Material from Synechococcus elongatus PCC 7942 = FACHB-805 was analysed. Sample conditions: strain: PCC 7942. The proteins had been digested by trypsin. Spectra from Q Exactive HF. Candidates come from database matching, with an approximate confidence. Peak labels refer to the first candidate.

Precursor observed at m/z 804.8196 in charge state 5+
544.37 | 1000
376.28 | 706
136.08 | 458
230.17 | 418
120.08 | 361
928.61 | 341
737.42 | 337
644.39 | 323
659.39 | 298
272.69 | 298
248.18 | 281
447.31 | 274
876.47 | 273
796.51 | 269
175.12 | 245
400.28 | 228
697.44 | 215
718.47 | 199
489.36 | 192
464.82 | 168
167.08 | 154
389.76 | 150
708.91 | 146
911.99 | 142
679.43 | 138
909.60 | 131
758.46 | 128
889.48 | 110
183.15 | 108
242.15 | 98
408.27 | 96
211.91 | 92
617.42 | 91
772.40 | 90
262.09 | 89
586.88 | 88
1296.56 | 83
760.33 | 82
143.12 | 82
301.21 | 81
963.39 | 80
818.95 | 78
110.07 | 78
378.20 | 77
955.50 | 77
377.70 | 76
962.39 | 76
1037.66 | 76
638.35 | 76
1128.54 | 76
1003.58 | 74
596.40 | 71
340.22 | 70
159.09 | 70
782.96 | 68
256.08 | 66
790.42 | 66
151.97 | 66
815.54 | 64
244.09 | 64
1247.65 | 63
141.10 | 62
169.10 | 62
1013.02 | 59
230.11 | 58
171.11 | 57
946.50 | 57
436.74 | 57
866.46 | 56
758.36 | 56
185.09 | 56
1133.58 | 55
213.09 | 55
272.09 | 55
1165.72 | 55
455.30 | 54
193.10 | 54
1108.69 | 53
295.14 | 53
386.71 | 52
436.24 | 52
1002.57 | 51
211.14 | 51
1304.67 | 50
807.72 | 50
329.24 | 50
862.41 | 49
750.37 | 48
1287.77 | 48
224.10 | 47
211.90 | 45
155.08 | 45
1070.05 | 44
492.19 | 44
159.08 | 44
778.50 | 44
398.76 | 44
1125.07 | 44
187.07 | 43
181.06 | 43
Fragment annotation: y1 +K(tmt) at 376.28 | y2 +A at 447.31 | y3 +P at 544.37 | y3(2+) at 272.69 | y4 +D at 659.39 | y5 +V at 758.46 | b1 +(tmt)-V at 329.24 | b3 +K(tmt)E at 815.54 | b3(2+) at 408.27 | b4(2+) +L at 464.82 | b6(2+) +PF at 586.88 | b7 +D at 1287.77 | b7(2+) at 644.39 | b8(2+) +E at 708.91 | b9(2+) +G at 737.42 | b10(2+) +Y at 818.95 | b11(2+) +D at 876.47 | b12(2+) +A at 911.99 | b13(2+) +S at 955.50 | b16(2+) +NNQ at 1133.58 | b13-18(2+) at 946.50 | b16-17(2+) at 1125.07 | internal-PA-28 at 141.10 | internal-GI-28 at 143.12 | internal-AS at 159.08 | internal-PA at 169.10 | internal-GI at 171.11 | internal-LP-28 at 183.15 | internal-DP-28 at 185.09 | internal-EG at 187.07 | internal-LP at 211.14 | internal-DP at 213.09 | internal-TAG at 230.11 | internal-AGI at 242.15 | internal-NM(ox) at 262.09 | internal-K(tmt)ELP at 697.44 | imm F at 120.08 | imm Y at 136.08 | whole tag at 230.17
Top hit: (tmt)-VK(tmt)ELPFDEGYDASNNQFVNM(ox)FTAGIVDPAK(tmt), almost certain
PTMs: a TMT 6/10/11-plex tag on the N-terminus, a TMT 6/10/11-plex tag on K2, oxidation on M20 and a TMT 6/10/11-plex tag on K30
Monoisotopic mass: 4019.0595 Da
Error: +0.5 ppm
Backbone bonds with an ion: 17 of 29
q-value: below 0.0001
Order not fixed by the main ion series: K2-E3, P5-F6, N14-Q16, F17-I25